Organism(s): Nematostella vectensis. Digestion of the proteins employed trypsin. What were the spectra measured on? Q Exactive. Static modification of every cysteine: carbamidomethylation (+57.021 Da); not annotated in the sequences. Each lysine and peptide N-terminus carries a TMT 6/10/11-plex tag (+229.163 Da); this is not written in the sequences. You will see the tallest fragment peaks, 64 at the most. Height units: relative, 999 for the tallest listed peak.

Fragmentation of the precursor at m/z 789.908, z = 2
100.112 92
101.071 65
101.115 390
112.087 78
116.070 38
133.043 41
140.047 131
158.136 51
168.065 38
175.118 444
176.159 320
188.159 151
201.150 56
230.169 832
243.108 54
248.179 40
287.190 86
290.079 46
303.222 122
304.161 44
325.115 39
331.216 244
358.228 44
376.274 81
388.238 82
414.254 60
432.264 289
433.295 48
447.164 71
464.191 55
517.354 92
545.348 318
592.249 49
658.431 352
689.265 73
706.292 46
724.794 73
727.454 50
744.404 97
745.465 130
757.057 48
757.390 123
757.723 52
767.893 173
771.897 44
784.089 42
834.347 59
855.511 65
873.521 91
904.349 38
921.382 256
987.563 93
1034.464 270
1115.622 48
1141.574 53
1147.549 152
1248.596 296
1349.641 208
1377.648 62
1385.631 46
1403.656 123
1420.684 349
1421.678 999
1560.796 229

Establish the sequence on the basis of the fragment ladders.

Precursor record: m/z 789.908 | charge 2+ | neutral mass 1577.801 Da.

The y ladder begins at 19.018 (water plus a proton) and is read from the C-terminus:
y1 175.118: +156.100 = R
y2 304.161: +129.043 = E
y3 464.191: +160.030 = C(+57.02)
y4 592.249: +128.058 = Q
y5 706.292: +114.043 = N
y6 834.347: +128.055 = Q
y7 921.382: +87.035 = S
y8 1034.464: +113.082 = L/I
y9 1147.549: +113.085 = L/I
y10 1248.596: +101.047 = T
Spacing between the final y ion and MH+: 330.21 = T with the terminal +229.16

From the N-terminus, the b series, with one proton (1.007) as its origin:
b1 331.216: +330.209 = T with the terminal +229.16
b2 432.264: +101.048 = T
b3 545.348: +113.084 = L/I
b4 658.431: +113.083 = L/I
b5 745.465: +87.034 = S
b6 873.521: +128.056 = Q
b7 987.563: +114.042 = N
b8 1115.622: +128.059 = Q
Step from the final b ion to the whole peptide (MH+ - H2O): 445.18 = an unresolved gap

With a calculated mass of 1577.803 Da, TTLLSQNQCER is the matched peptide. These steps cannot tell L from I.

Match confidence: firm, 99%
Interpreted peaks: imm. Q 101.071 | imm. R-NH3 112.087 | imm. C(cam) 133.043 | y1 175.118 | intact tag 230.169 | internal QN 243.108 | internal CE 290.079 | a1 303.222 | y2 304.161 | b1 331.216 | b2-H2O 414.254 | b2 432.264 | y3-NH3 447.164 | y3 464.191 | a3 517.354 | b3 545.348 | y4 592.249 | b4 658.431 | y5-NH3 689.265 | y5 706.292 | b5-H2O 727.454 | b5 745.465 | y6 834.347 | b6-H2O 855.511 | b6 873.521 | y7-NH3 904.349 | y7 921.382 | b7 987.563 | y8 1034.464 | b8 1115.622 | y9 1147.549 | y10 1248.596